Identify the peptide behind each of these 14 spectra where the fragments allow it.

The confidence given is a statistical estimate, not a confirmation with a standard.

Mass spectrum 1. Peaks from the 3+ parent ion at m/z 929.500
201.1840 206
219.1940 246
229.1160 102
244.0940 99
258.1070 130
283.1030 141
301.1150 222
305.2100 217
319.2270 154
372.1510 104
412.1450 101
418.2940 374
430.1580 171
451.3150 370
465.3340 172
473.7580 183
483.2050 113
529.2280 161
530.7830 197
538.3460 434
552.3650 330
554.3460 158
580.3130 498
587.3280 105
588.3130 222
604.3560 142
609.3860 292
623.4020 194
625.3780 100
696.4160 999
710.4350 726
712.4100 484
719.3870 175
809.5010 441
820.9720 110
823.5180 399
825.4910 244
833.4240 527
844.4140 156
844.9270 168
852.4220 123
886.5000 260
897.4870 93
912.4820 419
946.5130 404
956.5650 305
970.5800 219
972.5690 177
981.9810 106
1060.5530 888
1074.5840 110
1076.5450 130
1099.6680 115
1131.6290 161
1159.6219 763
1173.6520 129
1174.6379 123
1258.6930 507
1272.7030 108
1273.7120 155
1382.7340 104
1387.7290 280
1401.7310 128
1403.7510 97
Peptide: unidentified
Neutral mass: 2785.478 Da

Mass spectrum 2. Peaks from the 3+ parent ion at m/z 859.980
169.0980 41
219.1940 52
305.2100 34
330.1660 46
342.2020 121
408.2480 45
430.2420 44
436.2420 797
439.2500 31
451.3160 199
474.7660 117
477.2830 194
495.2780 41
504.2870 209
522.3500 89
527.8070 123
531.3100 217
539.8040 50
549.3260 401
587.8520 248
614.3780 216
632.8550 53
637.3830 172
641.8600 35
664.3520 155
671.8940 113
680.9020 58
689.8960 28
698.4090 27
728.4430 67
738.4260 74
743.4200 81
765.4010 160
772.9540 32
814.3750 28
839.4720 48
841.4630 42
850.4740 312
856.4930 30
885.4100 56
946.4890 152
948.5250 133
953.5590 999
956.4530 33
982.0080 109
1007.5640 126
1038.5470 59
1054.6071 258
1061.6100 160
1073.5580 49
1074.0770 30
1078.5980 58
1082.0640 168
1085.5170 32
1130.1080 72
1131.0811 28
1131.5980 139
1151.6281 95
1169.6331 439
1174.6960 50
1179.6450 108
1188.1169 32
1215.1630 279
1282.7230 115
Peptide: not identified
Neutral mass: 2576.918 Da

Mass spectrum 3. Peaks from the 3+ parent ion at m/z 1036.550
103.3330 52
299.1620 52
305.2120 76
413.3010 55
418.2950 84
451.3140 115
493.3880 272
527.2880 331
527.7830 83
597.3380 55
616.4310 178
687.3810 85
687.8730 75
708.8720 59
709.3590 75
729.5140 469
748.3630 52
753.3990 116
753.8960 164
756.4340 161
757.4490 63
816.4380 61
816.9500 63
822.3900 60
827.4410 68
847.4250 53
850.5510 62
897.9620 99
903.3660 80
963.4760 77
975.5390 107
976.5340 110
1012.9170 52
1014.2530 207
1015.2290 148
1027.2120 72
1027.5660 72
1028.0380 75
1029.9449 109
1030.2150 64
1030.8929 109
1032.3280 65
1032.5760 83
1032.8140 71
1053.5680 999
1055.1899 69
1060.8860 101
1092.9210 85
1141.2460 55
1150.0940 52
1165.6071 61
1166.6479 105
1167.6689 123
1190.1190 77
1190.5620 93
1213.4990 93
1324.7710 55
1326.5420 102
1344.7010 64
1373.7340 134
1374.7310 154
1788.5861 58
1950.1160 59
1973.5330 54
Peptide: [iTRAQ8plex]-LVVLPGFGNNSNDYFLPEAPQGSLVR (low)
Neutral mass: 3106.628 Da
Peak assignments: whole tag at 305.2120; b1 at 418.2950; y10²⁺ at 527.2880; b3 at 616.4310; b4 at 729.5140; y7 at 756.4340; y10 at 1053.5680; y11 at 1166.6479

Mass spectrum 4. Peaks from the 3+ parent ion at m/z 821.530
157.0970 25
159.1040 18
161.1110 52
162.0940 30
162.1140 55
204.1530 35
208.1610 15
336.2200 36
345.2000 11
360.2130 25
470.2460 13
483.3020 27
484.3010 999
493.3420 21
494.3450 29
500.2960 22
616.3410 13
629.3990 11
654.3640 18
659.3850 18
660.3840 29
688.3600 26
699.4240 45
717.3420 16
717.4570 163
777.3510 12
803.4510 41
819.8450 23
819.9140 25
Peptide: unassigned
Neutral mass: 2461.568 Da

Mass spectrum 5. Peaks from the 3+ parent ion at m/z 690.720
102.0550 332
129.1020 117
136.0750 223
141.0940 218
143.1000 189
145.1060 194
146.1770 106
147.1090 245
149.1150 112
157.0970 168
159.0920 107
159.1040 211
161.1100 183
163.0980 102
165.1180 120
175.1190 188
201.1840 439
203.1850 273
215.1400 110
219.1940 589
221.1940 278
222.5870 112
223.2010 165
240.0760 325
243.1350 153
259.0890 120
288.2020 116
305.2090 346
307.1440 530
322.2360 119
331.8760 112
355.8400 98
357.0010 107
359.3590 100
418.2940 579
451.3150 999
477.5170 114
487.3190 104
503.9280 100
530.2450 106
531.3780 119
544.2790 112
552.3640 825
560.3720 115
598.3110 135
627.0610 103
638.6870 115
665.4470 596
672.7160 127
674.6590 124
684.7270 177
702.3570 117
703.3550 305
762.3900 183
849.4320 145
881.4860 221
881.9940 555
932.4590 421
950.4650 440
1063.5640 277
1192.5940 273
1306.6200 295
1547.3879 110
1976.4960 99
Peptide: [iTRAQ8plex]-LNDDSTLENVLTK[iTRAQ8plex] (high)
Modifications: an iTRAQ 8-plex tag on the N-terminus and an iTRAQ 8-plex tag on K13 | Explained intensity: 38% | Cleavages seen: 10 of 12 | Neutral mass: 2069.138 Da
Peak assignments: imm E at 102.0550; whole tag at 305.2090; b1 at 418.2940; y1 at 451.3150; y2 at 552.3640; y3 at 665.4470; b4 at 762.3900; b5 at 849.4320; b6-H2O at 932.4590; b6 at 950.4650; b7 at 1063.5640; b8 at 1192.5940; b9 at 1306.6200

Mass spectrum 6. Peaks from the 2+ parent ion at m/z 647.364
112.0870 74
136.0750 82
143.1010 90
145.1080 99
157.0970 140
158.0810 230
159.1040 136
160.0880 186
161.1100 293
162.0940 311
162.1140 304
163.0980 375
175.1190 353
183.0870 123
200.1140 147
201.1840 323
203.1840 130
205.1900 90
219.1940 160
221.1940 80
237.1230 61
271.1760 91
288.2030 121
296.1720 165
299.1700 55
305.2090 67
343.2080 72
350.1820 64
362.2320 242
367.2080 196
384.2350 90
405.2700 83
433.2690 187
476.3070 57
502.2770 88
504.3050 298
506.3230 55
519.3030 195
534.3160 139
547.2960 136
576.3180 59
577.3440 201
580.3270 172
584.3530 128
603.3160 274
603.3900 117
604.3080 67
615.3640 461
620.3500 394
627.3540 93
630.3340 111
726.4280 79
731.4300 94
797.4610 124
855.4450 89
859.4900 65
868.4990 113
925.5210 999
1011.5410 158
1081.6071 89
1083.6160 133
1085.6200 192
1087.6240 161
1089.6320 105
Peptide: [iTRAQ8plex]-GAAVQAGM[Oxidation]LR (fairly high)
Modifications: an iTRAQ 8-plex tag on the N-terminus and oxidation on M8 | Explained intensity: 24% | Cleavages seen: 7 of 9 | Neutral mass: 1292.713 Da
Peak assignments: imm R-NH3 at 112.0870; y1 at 175.1190; y2-NH3 at 271.1760; y2 at 288.2030; whole tag at 305.2090; b1 at 362.2320; a2 at 405.2700; b2 at 433.2690; a3 at 476.3070; b3 at 504.3050; p-CH4SO²⁺ at 615.3640; y6-CH4SO at 627.3540; b5 at 731.4300; y8-CH4SO at 797.4610; b7 at 859.4900; y9-CH4SO at 868.4990

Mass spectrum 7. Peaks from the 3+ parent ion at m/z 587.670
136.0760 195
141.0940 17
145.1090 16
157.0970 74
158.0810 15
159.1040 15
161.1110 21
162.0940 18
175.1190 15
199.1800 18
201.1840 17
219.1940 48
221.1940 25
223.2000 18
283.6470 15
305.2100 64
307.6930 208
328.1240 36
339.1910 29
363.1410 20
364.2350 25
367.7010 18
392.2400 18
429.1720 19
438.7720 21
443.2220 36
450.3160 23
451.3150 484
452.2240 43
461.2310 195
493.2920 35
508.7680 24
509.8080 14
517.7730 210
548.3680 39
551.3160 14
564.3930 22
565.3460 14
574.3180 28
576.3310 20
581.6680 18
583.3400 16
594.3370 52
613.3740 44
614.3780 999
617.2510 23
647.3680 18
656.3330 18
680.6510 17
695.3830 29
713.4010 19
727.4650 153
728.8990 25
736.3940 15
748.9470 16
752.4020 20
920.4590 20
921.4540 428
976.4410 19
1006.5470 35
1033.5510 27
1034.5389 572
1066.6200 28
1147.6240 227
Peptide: unassigned
Neutral mass: 1759.988 Da

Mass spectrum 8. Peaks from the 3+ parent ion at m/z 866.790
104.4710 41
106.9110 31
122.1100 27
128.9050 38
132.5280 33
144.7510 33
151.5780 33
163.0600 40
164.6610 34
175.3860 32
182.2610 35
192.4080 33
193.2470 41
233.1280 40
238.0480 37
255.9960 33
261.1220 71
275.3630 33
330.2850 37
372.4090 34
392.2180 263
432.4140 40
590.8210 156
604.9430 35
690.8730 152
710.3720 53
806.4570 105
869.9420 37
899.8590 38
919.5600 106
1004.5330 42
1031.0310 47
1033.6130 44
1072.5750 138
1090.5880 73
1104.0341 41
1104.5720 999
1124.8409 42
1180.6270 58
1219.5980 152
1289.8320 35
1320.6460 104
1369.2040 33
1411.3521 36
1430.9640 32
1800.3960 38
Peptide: none found
Neutral mass: 2597.348 Da

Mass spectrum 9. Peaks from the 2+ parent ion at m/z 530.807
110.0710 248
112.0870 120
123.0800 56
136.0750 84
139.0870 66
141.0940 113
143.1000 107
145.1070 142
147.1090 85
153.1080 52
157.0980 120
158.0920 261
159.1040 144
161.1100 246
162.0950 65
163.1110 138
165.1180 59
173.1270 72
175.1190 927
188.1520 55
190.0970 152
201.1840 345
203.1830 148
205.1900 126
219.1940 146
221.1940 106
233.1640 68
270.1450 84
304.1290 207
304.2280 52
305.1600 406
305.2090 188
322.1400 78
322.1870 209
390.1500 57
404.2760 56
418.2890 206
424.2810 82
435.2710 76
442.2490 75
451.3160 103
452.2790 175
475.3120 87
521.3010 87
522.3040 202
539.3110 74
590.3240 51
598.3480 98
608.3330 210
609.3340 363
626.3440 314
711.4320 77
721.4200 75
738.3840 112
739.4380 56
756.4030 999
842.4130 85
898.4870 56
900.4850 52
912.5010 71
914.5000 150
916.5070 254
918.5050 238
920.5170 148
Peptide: [Acetyl]-PRSRSLFR (low)
Neutral mass: 1059.599 Da
Peak assignments: imm R-NH3 at 112.0870; y1-NH3 at 158.0920; y1 at 175.1190; y2-NH3 at 305.1600; y2 at 322.1870; y3 at 435.2710; b4-H2O at 521.3010; y4 at 522.3040; b4 at 539.3110; b5-H2O at 608.3330; b5 at 626.3440

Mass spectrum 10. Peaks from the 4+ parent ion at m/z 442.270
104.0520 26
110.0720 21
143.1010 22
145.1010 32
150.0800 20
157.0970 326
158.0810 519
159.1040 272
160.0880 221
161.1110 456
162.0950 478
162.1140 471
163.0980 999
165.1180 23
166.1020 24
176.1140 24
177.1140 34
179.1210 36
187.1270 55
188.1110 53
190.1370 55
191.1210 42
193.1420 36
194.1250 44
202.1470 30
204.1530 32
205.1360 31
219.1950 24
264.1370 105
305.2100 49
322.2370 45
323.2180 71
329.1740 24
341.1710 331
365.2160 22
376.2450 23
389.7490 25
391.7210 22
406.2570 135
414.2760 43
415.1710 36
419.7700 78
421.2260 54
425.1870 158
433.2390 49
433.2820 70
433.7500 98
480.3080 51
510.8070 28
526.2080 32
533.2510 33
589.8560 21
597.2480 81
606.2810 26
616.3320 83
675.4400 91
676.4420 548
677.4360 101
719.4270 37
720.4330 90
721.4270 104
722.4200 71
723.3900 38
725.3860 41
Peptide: unassigned
Neutral mass: 1765.051 Da

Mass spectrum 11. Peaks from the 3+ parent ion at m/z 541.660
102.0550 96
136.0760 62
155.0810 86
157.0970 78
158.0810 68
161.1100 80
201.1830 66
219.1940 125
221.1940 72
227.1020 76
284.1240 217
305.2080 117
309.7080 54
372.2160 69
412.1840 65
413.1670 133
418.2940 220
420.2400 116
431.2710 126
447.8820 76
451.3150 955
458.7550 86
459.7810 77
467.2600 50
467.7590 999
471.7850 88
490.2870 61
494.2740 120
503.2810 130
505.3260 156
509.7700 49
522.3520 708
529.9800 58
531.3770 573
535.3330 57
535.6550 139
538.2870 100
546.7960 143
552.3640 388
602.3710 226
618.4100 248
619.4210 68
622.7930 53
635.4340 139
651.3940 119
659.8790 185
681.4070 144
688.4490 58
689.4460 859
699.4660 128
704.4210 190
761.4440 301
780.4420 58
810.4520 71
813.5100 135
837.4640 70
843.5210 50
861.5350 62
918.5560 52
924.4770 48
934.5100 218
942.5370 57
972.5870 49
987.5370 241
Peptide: [iTRAQ8plex]-ILPANEETK[iTRAQ8plex] (fairly high)
Modifications: an iTRAQ 8-plex tag on the N-terminus and an iTRAQ 8-plex tag on K9 | Explained intensity: 28% | Cleavages seen: 7 of 8 | Neutral mass: 1621.958 Da
Peak assignments: imm E at 102.0550; b1 at 418.2940; y1 at 451.3150; b2 at 531.3770; y2-NH3 at 535.3330; p-H2O³⁺ at 535.6550; y7²⁺ at 546.7960; y2 at 552.3640; y3 at 681.4070; b4 at 699.4660; y4 at 810.4520; b5 at 813.5100

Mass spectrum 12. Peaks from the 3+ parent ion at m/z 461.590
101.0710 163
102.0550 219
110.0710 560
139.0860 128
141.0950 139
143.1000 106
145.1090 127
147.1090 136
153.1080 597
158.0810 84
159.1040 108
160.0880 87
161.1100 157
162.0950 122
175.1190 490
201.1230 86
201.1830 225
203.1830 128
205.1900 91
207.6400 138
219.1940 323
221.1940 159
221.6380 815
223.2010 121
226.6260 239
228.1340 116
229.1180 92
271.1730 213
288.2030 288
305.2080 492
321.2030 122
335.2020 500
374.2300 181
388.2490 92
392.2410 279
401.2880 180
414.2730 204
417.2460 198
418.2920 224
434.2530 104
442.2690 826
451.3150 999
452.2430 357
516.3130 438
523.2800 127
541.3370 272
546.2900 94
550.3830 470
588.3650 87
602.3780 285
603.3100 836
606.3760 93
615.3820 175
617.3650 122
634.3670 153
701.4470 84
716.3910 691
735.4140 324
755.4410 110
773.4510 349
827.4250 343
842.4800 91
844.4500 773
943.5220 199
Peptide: [iTRAQ8plex]-M[Oxidation]ASGTVDIIR (high)
Modifications: an iTRAQ 8-plex tag on the N-terminus and oxidation on M1 | Explained intensity: 16% | Cleavages seen: 8 of 9 | Neutral mass: 1381.748 Da
Peak assignments: y1 at 175.1190; y2-NH3 at 271.1730; y2 at 288.2030; y3 at 401.2880; b1 at 452.2430; y4 at 516.3130; b2 at 523.2800; y5 at 615.3820; y7-H2O at 755.4410; y7 at 773.4510; y8-H2O at 842.4800

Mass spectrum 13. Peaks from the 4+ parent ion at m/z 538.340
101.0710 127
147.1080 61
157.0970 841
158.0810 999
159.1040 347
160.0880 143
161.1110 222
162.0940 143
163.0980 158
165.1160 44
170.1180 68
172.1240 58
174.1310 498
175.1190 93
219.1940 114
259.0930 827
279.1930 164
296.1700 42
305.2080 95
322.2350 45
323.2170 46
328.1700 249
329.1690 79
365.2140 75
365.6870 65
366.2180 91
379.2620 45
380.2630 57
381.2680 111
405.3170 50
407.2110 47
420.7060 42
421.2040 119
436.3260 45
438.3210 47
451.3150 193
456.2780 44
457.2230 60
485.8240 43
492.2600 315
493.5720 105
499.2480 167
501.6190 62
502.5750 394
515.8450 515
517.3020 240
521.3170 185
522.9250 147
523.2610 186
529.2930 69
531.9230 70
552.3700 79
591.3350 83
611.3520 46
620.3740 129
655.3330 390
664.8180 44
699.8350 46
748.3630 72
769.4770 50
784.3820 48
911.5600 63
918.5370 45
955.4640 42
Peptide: not identified
Neutral mass: 2149.331 Da

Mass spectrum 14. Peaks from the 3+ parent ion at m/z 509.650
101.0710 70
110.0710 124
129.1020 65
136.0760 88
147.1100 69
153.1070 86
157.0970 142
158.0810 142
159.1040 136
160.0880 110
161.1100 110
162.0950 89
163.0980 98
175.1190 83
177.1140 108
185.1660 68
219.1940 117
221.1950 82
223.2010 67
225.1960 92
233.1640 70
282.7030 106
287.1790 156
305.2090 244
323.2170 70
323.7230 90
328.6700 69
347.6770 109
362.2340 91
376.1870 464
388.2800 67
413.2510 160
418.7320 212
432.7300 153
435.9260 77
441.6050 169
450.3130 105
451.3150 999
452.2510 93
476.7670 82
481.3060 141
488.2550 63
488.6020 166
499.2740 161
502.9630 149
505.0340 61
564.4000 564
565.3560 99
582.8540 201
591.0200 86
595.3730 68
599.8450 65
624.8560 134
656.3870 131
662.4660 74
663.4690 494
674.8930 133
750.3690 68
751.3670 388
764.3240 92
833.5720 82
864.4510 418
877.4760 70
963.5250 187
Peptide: [iTRAQ8plex]-ETESLVLK[iTRAQ8plex] (very low)
Neutral mass: 1525.928 Da
Peak assignments: y2²⁺ at 282.7030; whole tag at 305.2090; y3-NH3²⁺ at 323.7230; y1 at 451.3150; y2 at 564.4000; y3 at 663.4690; b4 at 751.3670; b5 at 864.4510; b6 at 963.5250

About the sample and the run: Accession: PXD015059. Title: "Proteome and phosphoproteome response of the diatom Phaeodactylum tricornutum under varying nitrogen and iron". Species: Phaeodactylum tricornutum. Proteins were digested with trypsin. The mass spectrometer used for acquisition was LTQ Orbitrap Velos.